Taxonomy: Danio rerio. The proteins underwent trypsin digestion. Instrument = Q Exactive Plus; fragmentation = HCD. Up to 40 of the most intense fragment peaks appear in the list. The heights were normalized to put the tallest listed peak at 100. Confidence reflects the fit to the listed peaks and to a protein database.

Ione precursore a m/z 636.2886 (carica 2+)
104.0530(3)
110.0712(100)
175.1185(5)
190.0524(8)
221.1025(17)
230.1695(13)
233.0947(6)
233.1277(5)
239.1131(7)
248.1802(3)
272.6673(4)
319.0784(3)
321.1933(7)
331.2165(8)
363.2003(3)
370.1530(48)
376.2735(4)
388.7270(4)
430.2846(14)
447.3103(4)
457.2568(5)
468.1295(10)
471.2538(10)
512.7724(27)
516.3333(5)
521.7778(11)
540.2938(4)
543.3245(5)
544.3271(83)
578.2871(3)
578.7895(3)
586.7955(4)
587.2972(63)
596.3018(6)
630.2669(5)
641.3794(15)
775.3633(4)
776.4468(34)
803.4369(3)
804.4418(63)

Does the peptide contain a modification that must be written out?
Yes. The peptide carries the following: a TMT 6/10/11-plex tag on the N-terminus and phosphorylation on T7.

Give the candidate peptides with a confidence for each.
(tmt)-TVNPYHT(ph)M
Estimated probability: 99%

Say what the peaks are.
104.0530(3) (M immonium)
110.0712(100) (H immonium)
175.1185(5) (?)
190.0524(8) (?)
221.1025(17) (?)
230.1695(13) (intact tag)
233.0947(6) (y2-H3PO4)
233.1277(5) (?)
239.1131(7) (?)
248.1802(3) (?)
272.6673(4) (?)
319.0784(3) (internal HT(ph))
321.1933(7) (?)
331.2165(8) (b1)
363.2003(3) (?)
370.1530(48) (y3-H3PO4)
376.2735(4) (?)
388.7270(4) (?)
430.2846(14) (b2)
447.3103(4) (?)
457.2568(5) (?)
468.1295(10) (y3)
471.2538(10) (b6^2+)
512.7724(27) (b7-H3PO4^2+)
516.3333(5) (a3)
521.7778(11) (?)
540.2938(4) (?)
543.3245(5) (?)
544.3271(83) (b3)
578.2871(3) (?)
578.7895(3) (?)
586.7955(4) (?)
587.2972(63) (parent-H3PO4^2+)
596.3018(6) (?)
630.2669(5) (y5-H3PO4)
641.3794(15) (b4)
775.3633(4) (?)
776.4468(34) (a5)
803.4369(3) (?)
804.4418(63) (b5)

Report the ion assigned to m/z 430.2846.
The peak at m/z 430.2846 is b2: the first 2 residues (TV), charge 1+.

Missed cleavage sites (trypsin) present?
None were missed.